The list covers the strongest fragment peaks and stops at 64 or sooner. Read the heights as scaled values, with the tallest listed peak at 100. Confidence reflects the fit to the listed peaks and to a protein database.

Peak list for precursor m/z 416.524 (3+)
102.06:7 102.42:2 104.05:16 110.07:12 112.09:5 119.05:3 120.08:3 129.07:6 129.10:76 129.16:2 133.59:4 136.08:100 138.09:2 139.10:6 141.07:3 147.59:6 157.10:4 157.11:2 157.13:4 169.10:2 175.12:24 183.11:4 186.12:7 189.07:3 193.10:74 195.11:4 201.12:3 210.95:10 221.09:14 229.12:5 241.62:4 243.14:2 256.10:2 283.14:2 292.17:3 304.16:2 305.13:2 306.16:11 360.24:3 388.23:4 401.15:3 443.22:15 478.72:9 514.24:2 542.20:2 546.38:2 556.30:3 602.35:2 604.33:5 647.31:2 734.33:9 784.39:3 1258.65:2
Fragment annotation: imm. M = 104.05 | imm. H = 110.07 | imm. R-NH3 = 112.09 | internal-AG = 129.07 | imm. Y = 136.08 | y1 = 175.12 | a2 = 193.10 | b2 = 221.09 | y2 = 306.16 | y3 = 443.22 | y8++ = 478.72 | y9++ = 514.24 | y4 = 556.30 | y6 = 784.39
Likeliest peptide: GYAGDNNLHMR
How sure: firm, 99%
Could also be: none
Elemental formula: C51H78N18O17S | Calculated mass: 1246.5513 Da | Matched intensity: 58% | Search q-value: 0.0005 | Organism: Bacillus subtilis | Neutral mass: 1246.550 Da

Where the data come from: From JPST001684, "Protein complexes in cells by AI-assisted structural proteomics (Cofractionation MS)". The specimen is from Bacillus subtilis subsp. subtilis str. 168. Sample details: strain: 168. Enzyme: trypsin. Tandem mass spectra were obtained on Q Exactive.